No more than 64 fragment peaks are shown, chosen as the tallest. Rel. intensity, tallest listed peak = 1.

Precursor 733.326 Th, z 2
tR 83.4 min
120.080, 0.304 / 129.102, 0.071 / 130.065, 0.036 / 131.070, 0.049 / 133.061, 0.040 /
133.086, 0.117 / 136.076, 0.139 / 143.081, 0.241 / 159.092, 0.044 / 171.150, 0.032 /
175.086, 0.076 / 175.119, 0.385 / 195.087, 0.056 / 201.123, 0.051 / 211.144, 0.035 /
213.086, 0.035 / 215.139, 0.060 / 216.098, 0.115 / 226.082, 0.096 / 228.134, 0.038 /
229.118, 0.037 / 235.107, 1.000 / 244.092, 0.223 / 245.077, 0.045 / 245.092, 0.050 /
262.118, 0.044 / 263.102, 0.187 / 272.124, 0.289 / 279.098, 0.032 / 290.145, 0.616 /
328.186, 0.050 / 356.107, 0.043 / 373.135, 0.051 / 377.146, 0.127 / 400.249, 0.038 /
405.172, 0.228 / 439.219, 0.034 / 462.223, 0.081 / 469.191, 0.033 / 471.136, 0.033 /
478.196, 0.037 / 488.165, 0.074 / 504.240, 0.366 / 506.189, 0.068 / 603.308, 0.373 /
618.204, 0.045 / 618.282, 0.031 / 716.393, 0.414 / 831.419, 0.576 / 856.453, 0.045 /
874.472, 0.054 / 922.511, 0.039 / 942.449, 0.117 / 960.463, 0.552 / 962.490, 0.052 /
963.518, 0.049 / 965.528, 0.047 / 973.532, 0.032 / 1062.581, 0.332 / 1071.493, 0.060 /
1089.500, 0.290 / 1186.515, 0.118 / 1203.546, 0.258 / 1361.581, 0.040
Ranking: {"DFNEEDLVVDDR": "very strong, 99%"}
Share of listed intensity explained: 75%
Bonds covered: 10 of 11
Stretches of unproven order: D1-F2
Marked peaks:
imm. F	120.080
y1	175.119
internal DL-CO	201.123
internal NE-CO	216.098
internal NE-H2O	226.082
internal DL	229.118
a2	235.107
internal NE	244.092
internal ED	245.077
b2-H2O	245.092
internal FN	262.118
b2	263.102
y2	290.145
internal DLV	328.186
internal NEE	373.135
b3	377.146
y3	405.172
a4	478.196
internal NEED	488.165
y4	504.240
b4	506.189
y5	603.308
b5-NH3	618.204
y6	716.393
y7	831.419
y8-H2O	942.449
y8	960.463
y9-H2O	1071.493
y9	1089.500
y10-NH3	1186.515
y10	1203.546

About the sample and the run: The sample originates from Marchantia polymorpha. Protein cleavage by trypsin. Precursors were fragmented using HCD; instrument: Orbitrap Exploris 480.